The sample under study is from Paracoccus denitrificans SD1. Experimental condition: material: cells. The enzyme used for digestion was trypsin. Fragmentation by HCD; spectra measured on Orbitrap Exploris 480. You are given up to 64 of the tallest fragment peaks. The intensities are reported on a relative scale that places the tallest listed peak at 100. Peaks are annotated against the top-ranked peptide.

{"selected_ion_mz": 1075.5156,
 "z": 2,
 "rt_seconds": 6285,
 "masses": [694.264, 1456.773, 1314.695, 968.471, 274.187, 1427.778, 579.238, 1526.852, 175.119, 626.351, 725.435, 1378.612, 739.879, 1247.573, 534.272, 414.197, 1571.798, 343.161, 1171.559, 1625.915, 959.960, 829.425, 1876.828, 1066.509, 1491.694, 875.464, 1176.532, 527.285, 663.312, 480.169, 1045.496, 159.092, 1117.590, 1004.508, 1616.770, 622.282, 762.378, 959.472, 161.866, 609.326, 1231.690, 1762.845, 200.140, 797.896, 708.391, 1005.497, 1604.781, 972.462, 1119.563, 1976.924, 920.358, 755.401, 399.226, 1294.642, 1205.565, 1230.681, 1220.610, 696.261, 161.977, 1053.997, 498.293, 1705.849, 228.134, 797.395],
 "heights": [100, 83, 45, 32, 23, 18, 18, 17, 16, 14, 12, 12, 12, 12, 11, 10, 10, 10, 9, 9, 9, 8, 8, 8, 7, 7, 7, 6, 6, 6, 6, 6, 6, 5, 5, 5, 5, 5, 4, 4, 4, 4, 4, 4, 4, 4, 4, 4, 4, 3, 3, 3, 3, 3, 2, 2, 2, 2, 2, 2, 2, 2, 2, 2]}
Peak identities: [(175.12, "y1 +R"), (274.19, "y2 +V"), (534.27, "y4 +ME"), (663.31, "y5 +E"), (762.38, "y6 +V"), (875.46, "y7 +L"), (1004.51, "y8 +E"), (1117.59, "y9 +L"), (1230.68, "y10 +L"), (1456.77, "y12 +PE"), (1571.80, "y13 +D"), (968.47, "y16^2 +QVD[+21.9819]"), (343.16, "b3 +VDQ"), (579.24, "b5 +VD[+21.9819]"), (694.26, "b6 +D"), (920.36, "b8 +PE"), (1616.77, "b14"), (959.47, "y16-18^2"), (959.96, "y16-17^2"), (1066.51, "precursor-18^2"), (200.14, "int(QV-28)"), (228.13, "int(QV)"), (480.17, "int(DQVD[+21.9819])")]
Peptide: VDQVDDPELLELVEMEVR, carrying a sodium ion in place of a proton (+21.982 Da) at an undetermined site
Est. probability: 90%
Organism: Paracoccus denitrificans